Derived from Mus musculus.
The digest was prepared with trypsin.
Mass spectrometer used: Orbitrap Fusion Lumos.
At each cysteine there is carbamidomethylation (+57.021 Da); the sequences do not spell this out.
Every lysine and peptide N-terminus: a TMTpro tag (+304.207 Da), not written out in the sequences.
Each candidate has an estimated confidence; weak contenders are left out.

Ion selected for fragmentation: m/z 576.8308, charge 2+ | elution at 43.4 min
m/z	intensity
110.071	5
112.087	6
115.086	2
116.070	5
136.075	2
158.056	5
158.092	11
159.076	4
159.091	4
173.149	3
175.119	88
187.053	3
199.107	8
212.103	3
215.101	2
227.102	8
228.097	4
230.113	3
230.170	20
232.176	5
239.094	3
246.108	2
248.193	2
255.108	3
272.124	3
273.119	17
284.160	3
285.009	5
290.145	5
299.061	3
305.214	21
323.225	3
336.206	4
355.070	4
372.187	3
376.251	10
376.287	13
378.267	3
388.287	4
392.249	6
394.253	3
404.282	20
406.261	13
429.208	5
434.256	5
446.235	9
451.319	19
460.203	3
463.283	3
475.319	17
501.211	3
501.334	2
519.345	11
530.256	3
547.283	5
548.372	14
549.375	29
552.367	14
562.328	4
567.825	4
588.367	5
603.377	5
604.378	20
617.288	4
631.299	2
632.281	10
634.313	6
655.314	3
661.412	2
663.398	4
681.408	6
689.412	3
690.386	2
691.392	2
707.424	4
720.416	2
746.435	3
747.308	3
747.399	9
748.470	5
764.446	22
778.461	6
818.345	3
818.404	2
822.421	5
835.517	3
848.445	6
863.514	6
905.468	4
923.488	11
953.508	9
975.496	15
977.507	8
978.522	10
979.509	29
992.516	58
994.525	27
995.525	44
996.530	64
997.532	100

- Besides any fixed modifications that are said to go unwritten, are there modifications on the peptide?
  Nope.

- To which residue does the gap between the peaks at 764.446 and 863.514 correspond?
  The step is 99.068; valine (V) has residue mass 99.068 and matches it.

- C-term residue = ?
  Arginine, written R.

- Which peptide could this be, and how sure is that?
  TLSTGVDR
Probability: 99%

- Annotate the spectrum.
  imm R-NH3 112.09
y1-NH3 158.09
y1 175.12
internal STG-H2O 228.10
internal STG 246.11
internal GVD 272.12
y2-NH3 273.12
y2 290.15
cleaved tag 305.21
y3-NH3 372.19
a1 378.27
b1 406.26
y4-NH3 429.21
y4 446.24
b2-H2O 501.33
b2 519.35
y5-NH3 530.26
y5 547.28
precursor-H2O++ 567.83
b3-H2O 588.37
y6-NH3 617.29
y6 634.31
b4-H2O 689.41
b4 707.42
b5-H2O 746.44
y7 747.40
b5 764.45
a6 835.52
b6 863.51

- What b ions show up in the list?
  b1, b2, b4, b5 and b6.

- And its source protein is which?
  Complement C3 (C3, Q2UVX4, Bos taurus), residues 1419 to 1426.